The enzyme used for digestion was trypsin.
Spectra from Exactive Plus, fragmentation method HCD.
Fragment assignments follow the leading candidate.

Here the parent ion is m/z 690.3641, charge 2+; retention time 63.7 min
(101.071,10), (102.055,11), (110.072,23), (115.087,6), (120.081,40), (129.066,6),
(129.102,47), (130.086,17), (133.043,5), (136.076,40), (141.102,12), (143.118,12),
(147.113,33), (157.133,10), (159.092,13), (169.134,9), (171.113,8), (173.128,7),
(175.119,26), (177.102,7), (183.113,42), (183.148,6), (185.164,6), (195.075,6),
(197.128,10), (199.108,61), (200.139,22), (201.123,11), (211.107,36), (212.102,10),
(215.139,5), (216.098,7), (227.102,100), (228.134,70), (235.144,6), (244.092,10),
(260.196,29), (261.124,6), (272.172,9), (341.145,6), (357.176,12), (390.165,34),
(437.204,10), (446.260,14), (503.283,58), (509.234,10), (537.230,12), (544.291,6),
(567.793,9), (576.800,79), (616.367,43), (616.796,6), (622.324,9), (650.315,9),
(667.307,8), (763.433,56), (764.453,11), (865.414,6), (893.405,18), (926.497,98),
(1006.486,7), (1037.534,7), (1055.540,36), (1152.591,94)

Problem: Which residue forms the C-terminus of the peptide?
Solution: K = lysine.

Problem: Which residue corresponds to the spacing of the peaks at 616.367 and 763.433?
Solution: Peak-to-peak difference 147.066; matches phenylalanine (F), residue mass 147.068.

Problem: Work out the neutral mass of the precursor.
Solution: The neutral mass is 1378.714 Da, from (m/z − 1.00728) × 2.

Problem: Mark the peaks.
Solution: 147.113 y1 | 260.196 y2 | 446.260 y4 | 503.283 y5 | 616.367 y6 | 763.433 y7 | 926.497 y8 | 1055.540 y9 | 1152.591 y10 | 576.800 y10++ | 228.134 b2 | 129.102 y1-H2O | 130.086 y1-NH3 | 1037.534 y9-H2O | 567.793 y10-H2O++ | 211.107 b2-NH3 | 437.204 b4-NH3 | 200.139 a2 | 143.118 LG-CO internal | 171.113 LG internal | 199.108 PE-CO internal | 212.102 NP internal | 227.102 PE internal | 244.092 GGE internal | 341.145 NPE internal | 357.176 LGGE internal | 390.165 PEY internal | 537.230 PEYF internal | 650.315 PEYFL internal | 102.055 immonium E | 120.081 immonium F | 136.076 immonium Y

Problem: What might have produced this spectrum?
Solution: INPEYFLGGEIK
How sure: 0.99

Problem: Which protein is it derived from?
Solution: 5-oxoprolinase (ATP-hydrolyzing) (Moth_1967, Q2RH24), residues 377 to 388 (shared; other genes: 1).

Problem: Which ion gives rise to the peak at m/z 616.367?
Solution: At m/z 616.367: y6, corresponding to the last 6 residues (LGGEIK), charge 1+.

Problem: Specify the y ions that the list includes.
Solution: y1, y2, y4, y5, y6, y7, y8, y9 and y10.

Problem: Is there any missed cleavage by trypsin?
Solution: No missed cleavages.